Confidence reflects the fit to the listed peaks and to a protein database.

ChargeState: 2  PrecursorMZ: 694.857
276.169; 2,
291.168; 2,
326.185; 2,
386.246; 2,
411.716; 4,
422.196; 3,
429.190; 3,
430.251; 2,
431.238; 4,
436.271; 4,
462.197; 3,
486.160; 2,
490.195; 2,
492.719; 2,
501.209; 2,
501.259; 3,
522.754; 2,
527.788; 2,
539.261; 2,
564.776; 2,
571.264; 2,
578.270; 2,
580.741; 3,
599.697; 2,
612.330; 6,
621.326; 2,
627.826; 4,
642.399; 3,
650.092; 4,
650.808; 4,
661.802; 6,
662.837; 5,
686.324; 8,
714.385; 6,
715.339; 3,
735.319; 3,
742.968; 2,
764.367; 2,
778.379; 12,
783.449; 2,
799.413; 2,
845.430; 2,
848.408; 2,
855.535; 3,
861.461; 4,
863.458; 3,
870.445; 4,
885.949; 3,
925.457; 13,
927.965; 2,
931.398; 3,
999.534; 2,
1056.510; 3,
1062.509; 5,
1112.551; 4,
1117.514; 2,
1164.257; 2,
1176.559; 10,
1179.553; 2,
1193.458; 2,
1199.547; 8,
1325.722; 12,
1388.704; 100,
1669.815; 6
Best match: VLNHFSIM[+15.9949]QQR
How sure: secure
Monoisotopic mass: 1387.7031 Da | Matched intensity: 50% | Bonds covered: 6 of 10 | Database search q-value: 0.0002 | Organism: Mus musculus | Residues the ladder does not order: V1-L2, S6-I7, Q9-R11
Matched peaks: 431.238 y3; 522.754 y8-H2O^2; 578.270 y4; 714.385 y6-CH4SO; 778.379 y6; 861.461 y7-CH4SO; 925.457 y7; 1062.509 y8; 1112.551 y9-CH4SO; 1176.559 y9; 1388.704 parent

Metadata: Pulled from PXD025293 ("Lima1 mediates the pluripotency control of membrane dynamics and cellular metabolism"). Species: Mus musculus. Conditions of this sample: treatment: proximity-dependent biotinylation of Lima1 interactors; extract: anti-biotin antibody enrichment of biotinylated peptides. Cleaved with trypsin. Mass spectrometer: timsTOF Pro. These are deconvoluted peaks, so an ion of higher charge, the precursor included, can appear at its 1+ m/z.